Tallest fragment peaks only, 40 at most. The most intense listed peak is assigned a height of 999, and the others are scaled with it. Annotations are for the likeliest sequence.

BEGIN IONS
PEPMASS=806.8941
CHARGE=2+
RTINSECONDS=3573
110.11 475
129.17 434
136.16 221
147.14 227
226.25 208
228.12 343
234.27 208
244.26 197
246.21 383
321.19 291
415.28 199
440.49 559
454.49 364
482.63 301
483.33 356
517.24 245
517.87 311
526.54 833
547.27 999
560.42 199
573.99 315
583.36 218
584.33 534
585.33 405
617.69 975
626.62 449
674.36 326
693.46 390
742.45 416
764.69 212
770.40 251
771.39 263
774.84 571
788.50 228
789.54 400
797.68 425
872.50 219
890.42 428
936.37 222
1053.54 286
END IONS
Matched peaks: 797.68 precursor-H2O^2, 789.54 y7, 246.21 y2, 228.12 y2-H2O, 771.39 y7-H2O, 936.37 y8, 136.16 imm(Y), 415.28 a4
Best candidate: KANEAYM[Oxidation]ALIMDAR (prob. 0.85)
Modifications: oxidation on M7
Monoisotopic mass: 1611.7749 Da
Precursor error: -0.8 ppm
Cleavages seen: 3 of 13
Neutral mass: 1611.774 Da

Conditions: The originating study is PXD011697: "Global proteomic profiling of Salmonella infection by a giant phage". Conditions of this sample: organism: Salmonella enterica serovar Typhimurium; material: cells; medium: M9CA medium with glucose. Protease used: trypsin. Instrument = Orbitrap Fusion Lumos. The fragment scans are low resolution (about ±0.5 m/z).